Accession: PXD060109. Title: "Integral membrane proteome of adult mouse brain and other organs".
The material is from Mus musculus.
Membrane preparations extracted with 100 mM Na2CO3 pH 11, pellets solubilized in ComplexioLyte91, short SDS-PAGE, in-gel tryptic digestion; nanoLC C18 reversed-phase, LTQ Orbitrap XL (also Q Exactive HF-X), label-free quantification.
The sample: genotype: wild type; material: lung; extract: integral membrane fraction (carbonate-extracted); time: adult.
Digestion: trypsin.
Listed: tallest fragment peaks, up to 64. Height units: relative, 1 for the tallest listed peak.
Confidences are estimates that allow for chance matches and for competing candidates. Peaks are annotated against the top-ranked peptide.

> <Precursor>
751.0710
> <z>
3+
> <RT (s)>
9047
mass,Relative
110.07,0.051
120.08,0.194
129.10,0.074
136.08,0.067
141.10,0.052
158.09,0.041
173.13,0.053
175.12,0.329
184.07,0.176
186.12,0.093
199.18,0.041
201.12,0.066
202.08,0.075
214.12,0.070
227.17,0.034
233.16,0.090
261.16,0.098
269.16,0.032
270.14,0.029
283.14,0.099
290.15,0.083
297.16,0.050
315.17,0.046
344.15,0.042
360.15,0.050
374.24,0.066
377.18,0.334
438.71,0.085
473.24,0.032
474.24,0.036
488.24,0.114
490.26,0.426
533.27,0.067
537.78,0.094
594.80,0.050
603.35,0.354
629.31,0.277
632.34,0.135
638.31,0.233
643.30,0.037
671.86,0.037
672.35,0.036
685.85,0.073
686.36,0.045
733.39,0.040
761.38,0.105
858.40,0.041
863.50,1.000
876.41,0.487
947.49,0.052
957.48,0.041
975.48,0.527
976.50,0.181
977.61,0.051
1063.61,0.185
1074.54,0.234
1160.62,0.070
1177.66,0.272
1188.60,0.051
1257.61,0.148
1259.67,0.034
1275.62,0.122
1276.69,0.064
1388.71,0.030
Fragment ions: y1 175.12, y2 290.15, y3 377.18, y4 490.26, y5 603.35, y7 863.50, y9 1063.61, y10 1177.66, b4 533.27, b5 632.34, b6 761.38, b7 876.41, b7²⁺ 438.71, b8 975.48, b8²⁺ 488.24, b9 1074.54, b9²⁺ 537.78, b10²⁺ 594.80, b11 1275.62, b11²⁺ 638.31, b12 1388.71, y1-NH3 158.09, y3-NH3 360.15, y6-NH3 733.39, y10-NH3 1160.62, b7-H2O 858.40, b11-H2O 1257.61, b11-H2O²⁺ 629.31, b12-H2O²⁺ 685.85, a8 947.49, internal-SI-CO 173.13, internal-NS-H2O 184.07, internal-VN-CO 186.12, internal-IL-CO 199.18, internal-SI 201.12, internal-NS 202.08, internal-VN 214.12, internal-IL 227.17, internal-LF-CO 233.16, internal-LF 261.16, internal-NSI-H2O 297.16, internal-NSI 315.17, internal-VED 344.15, internal-ILF 374.24, Imm-F 120.08
Peptide: K(+57.02)FAEVEDVVNSILFLLSDR
Estimated probability: 0.70
Next best: KFAE(+57.02)VEDVVNSILFLLSDR [0.10]; (+57.02)-KFAEVEDVVNSILFLLSDR [0.05]; something else [0.15]
Precursor neutral mass: 2250.191 Da